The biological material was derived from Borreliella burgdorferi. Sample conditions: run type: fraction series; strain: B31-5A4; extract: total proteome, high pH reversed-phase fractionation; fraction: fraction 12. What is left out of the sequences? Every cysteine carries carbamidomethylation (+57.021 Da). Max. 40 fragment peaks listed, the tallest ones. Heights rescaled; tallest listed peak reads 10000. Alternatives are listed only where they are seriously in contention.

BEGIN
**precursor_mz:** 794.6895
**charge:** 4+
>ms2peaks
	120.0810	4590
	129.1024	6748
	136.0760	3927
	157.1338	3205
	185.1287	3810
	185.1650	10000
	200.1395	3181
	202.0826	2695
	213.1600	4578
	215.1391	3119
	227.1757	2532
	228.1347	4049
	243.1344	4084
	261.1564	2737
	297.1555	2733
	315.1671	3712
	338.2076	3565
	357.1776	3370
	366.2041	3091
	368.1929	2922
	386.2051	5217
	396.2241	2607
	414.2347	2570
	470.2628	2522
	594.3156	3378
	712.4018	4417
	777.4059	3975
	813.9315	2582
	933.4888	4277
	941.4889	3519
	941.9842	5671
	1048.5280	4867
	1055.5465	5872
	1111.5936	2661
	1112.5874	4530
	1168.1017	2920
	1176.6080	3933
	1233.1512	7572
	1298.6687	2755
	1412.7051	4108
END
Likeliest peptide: no peptide assigned
Neutral mass: 3174.729 Da